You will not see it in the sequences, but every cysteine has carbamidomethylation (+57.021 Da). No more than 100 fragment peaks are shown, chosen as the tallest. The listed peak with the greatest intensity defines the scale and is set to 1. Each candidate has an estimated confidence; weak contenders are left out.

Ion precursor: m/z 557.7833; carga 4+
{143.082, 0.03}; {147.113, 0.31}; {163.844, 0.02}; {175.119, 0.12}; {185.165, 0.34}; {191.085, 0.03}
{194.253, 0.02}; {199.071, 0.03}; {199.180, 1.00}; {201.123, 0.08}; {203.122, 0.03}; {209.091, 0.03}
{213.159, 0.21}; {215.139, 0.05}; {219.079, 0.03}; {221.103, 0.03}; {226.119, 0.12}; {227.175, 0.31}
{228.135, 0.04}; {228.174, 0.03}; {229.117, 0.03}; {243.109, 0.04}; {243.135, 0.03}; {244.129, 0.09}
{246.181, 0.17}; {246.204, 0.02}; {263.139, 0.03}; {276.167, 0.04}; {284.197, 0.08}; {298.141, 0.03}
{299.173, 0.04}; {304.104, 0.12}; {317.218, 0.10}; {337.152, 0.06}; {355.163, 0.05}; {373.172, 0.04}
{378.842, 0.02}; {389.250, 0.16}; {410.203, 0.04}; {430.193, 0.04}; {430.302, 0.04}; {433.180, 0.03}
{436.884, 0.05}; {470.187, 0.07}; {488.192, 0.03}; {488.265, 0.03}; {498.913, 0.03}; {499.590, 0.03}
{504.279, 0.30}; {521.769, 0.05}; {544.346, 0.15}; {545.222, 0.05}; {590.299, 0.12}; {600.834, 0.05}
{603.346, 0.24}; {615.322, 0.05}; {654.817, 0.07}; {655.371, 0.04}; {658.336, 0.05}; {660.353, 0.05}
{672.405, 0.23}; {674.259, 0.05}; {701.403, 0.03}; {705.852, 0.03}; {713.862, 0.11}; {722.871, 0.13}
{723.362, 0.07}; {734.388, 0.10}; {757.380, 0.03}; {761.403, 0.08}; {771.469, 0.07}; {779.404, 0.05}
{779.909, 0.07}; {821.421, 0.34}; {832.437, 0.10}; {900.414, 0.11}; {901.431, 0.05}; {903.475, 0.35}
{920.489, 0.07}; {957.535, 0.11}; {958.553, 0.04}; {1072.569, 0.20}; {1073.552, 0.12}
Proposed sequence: RTGEVDREVHEVSMVDITR - 0.99
Molecular formula: C91H154N30O33S; Precursor mass error: +1.1 ppm; Explained intensity: 22%; From protein: Golgin B1 (GOLGB1, A0AAA9SMB5); Location: 523-541
Explained peaks:
175.12 y1
244.13 y4-NH3++
263.14 b5-H2O++
276.17 y2
389.25 y3
436.88 b11+++
498.91 b13+++
504.28 y4
521.77 b9++
590.30 b10++
603.35 y5
654.82 b11++
734.39 y6
821.42 y7
920.49 y8
Probably co-isolated: LVAATGELDVK, 2+, precursor 558.32. Ions: y1 147.11, b2 213.16, y2 246.18, b3 284.20, y6 660.35, y7 761.40, y8 832.44, y9 903.48

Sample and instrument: Sampled organism(s): Bos taurus. Sample details: material: anterior pituitary; time: 21 weeks of age. Proteins were cut into peptides with trypsin. Peptides were fragmented with HCD and the spectra were recorded on Q Exactive HF.